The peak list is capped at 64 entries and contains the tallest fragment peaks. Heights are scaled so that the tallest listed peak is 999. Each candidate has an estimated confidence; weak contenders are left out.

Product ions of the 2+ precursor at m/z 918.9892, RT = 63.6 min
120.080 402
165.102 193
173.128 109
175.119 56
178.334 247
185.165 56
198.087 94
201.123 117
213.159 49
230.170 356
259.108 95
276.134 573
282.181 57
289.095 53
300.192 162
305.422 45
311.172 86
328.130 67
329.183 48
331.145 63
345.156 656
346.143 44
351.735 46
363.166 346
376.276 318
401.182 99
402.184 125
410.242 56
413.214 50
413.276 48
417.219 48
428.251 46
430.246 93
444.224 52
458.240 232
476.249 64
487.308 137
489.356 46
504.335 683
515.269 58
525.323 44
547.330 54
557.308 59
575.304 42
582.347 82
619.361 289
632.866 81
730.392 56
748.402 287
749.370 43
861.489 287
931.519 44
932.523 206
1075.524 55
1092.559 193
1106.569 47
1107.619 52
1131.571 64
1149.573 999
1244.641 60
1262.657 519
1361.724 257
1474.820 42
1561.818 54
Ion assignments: [(376.276, "y1"), (504.335, "y2"), (619.361, "y3"), (748.402, "y4"), (861.489, "y5"), (932.523, "y6"), (1092.559, "y7"), (1149.573, "y8"), (1262.657, "y9"), (1361.724, "y10"), (1474.820, "y11"), (276.134, "b2"), (363.166, "b3"), (476.249, "b4"), (487.308, "y2-NH3"), (730.392, "y4-H2O"), (1075.524, "y7-NH3"), (1131.571, "y8-H2O"), (1244.641, "y9-H2O"), (259.108, "b2-NH3"), (345.156, "b3-H2O"), (346.143, "b3-NH3"), (458.240, "b4-H2O"), (557.308, "b5-H2O"), (173.128, "int. SI-CO"), (185.165, "int. IV-CO"), (201.123, "int. SI"), (213.159, "int. IV"), (282.181, "int. SIV-H2O"), (289.095, "int. GC(+57.02)A"), (300.192, "int. SIV"), (311.172, "int. QSI-H2O"), (329.183, "int. QSI"), (331.145, "int. IGC(+57.02)"), (402.184, "int. IGC(+57.02)A"), (413.276, "int. SIVI"), (428.251, "int. QSIV"), (120.080, "imm(F)"), (230.170, "tag ion")]
Best hit: FQSIVIGC(+57.02)ALEDQK(+229.16)
Est. probability: 0.99
Chemical formula: C78[13C]4H134N19[15N]O25S
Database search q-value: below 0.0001
Source protein: BAG family molecular chaperone regulator 2 (BAG2, O95816)
Taxon: Homo sapiens

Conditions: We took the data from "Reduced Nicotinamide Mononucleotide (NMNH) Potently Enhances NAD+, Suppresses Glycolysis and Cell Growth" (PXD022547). The sample derives from Homo sapiens. Enzyme used for proteolysis: trypsin. These are HCD spectra acquired on Orbitrap Fusion Lumos.